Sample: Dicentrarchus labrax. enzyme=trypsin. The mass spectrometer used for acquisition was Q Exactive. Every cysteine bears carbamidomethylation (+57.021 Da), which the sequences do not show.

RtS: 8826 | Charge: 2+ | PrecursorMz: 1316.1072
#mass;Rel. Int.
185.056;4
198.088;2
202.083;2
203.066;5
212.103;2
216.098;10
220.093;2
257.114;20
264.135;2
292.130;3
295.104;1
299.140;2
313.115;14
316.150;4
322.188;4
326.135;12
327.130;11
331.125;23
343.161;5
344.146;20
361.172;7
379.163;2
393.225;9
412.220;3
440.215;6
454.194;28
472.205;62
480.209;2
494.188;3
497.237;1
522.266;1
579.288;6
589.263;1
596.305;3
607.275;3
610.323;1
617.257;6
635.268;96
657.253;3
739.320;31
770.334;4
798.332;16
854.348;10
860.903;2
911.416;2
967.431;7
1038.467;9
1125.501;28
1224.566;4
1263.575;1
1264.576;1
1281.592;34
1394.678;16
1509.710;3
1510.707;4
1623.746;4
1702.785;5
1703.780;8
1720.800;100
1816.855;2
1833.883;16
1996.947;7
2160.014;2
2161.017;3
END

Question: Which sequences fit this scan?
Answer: (+42.01)-VDSQYYLPNDIGVSALDCGEAFR
Probability: 0.99

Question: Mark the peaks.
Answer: 185.056: int DS-H2O, 198.088: int SQ-H2O, 203.066: int DS, 212.103: int PN, 216.098: int SQ, 257.114: b2+, 264.135: int QY-CO, 292.130: int QY, 313.115: int DSQ-H2O, 316.150: a3+, 322.188: y2+, 326.135: b3-H2O+, 327.130: int PND, 331.125: int DSQ, 343.161: int NDI, 344.146: b3+, 379.163: int SQY, 393.225: y3+, 440.215: int LPND, 454.194: b4-H2O+, 472.205: b4+, 494.188: int DSQY, 497.237: int PNDIG, 522.266: y4+, 579.288: y5+, 596.305: int PNDIGV, 607.275: a5+, 617.257: b5-H2O+, 635.268: b5+, 739.320: y6+, 770.334: a6+, 798.332: b6+, 854.348: y7+, 860.903: y16++, 911.416: b7+, 967.431: y8+, 1038.467: y9+, 1125.501: y10+, 1224.566: y11+, 1263.575: y12-H2O+, 1264.576: y12-NH3+, 1281.592: y12+, 1394.678: y13+, 1509.710: y14+, 1510.707: y14+ isotope, 1623.746: y15+, 1702.785: y16-H2O+, 1703.780: y16-NH3+, 1720.800: y16+, 1816.855: y17-NH3+, 1833.883: y17+, 1996.947: y18+, 2160.014: y19+, 2161.017: y19+ isotope

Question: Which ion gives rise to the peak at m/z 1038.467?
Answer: m/z 1038.467 is due to y9+, that is, the last 9 residues (ALDCGEAFR), charge 1+.

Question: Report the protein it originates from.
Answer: Dipeptidyl peptidase 3 (dpp3, A0A8C4DG59), residues 61 to 83.